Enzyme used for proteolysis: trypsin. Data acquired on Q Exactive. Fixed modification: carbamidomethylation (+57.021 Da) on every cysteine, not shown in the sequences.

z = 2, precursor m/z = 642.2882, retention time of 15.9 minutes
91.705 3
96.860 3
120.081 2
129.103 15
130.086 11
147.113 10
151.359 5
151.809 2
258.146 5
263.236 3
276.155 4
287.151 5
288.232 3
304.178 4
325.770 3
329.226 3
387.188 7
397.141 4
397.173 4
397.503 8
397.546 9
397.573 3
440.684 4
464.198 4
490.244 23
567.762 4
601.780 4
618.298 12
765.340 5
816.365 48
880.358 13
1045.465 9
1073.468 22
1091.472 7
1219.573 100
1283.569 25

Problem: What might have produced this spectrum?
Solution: FRADQM(ox)DQEK
Estimated probability: 0.99

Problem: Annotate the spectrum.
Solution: 120.081 = immonium F | 129.103 = y1-H2O | 130.086 = y1-NH3 | 147.113 = y1 | 258.146 = y2-H2O | 276.155 = y2 | 287.151 = b2-NH3 | 304.178 = b2 | 387.188 = y3-NH3 | 440.684 = b7++ | 490.244 = b4 | 618.298 = b5 | 765.340 = b6 | 816.365 = b7-CH4SO | 880.358 = b7 | 1073.468 = b9-CH4SO | 1283.569 = precursor